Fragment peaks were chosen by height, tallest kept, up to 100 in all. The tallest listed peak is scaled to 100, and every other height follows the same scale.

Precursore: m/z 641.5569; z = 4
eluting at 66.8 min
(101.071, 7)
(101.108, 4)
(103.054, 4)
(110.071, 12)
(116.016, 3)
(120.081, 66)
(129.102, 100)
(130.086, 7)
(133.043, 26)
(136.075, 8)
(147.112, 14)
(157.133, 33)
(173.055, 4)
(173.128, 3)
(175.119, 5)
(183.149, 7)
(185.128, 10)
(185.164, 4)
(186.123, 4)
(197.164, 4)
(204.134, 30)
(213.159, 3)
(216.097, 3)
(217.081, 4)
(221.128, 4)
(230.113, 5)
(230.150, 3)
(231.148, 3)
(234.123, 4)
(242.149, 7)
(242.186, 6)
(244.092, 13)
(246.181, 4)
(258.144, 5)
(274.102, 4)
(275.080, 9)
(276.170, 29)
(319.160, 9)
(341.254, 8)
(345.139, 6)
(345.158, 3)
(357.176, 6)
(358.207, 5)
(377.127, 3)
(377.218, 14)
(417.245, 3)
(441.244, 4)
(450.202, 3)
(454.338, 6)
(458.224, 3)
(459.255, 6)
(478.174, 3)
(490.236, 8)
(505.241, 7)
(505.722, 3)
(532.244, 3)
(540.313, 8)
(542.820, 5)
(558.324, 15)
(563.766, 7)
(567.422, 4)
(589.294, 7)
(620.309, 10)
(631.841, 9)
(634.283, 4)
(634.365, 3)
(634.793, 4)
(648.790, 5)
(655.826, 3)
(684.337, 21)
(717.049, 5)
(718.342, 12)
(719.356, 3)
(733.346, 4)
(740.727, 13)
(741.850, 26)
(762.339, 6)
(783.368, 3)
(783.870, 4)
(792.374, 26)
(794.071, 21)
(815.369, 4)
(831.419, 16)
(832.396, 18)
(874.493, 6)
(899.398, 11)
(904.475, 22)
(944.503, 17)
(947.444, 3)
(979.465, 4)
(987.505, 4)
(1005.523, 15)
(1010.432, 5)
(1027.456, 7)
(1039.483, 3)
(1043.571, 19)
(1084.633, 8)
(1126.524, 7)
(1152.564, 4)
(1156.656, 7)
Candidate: KTQTVC[+57.0215]NFTDGALVQHQEWDGK picked at isotope +1
Posterior probability: 90%
Modifications: carbamidomethylation on C6; From protein: Fatty acid-binding protein 5 (FABP5, Q01469); Protein's organism: Homo sapiens; Measured neutral mass: 2562.198 Da (M+1 peak); Residues whose order the peaks leave open: K1-T2, C6-N7
Peak identities:
147.112 → y1 +K
204.134 → y2 +G
319.160 → y3 +D
505.241 → y4 +W
634.283 → y5 +E
762.339 → y6 +Q
899.398 → y7 +H
450.202 → y7 2+
1027.456 → y8 +Q
1126.524 → y9 +V
563.766 → y9 2+
620.309 → y10 2+ +L
655.826 → y11 2+ +A
684.337 → y12 2+ +G
741.850 → y13 2+ +D
792.374 → y14 2+ +T
230.150 → b2 +KT
358.207 → b3 +Q
459.255 → b4 +T
558.324 → b5 +V
832.396 → b7 +C[+57.0215]N
979.465 → b8 +F
490.236 → b8 2+
129.102 → y1-H2O
130.086 → y1-NH3
186.123 → y2-H2O
1010.432 → y8-NH3
505.722 → y8-NH3 2+
783.368 → y14-H2O 2+
441.244 → b4-H2O
221.128 → b4-H2O 2+
540.313 → b5-H2O
815.369 → b7-NH3
532.244 → b9-NH3 2+
101.108 → a1
157.133 → internal AL-CO
173.055 → internal DG
185.128 → internal AL
185.164 → internal LV-CO
213.159 → internal LV
217.081 → internal TD
230.113 → internal TQ
242.149 → internal GAL
244.092 → internal DGA
274.102 → internal TDG
275.080 → internal C[+57.0215]N
345.139 → internal TDGA
357.176 → internal DGAL
101.071 → imm Q
110.071 → imm H
120.081 → imm F
133.043 → imm C(cam)
783.870 → y14-H2O 2+ M+1

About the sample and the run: The sample originates from Homo sapiens. The sample: method: strong cation exchange fractionation; extract: strong cation exchange peptide fraction; fraction: SCX fraction X. The digest was prepared with trypsin. The fragmentation method was HCD.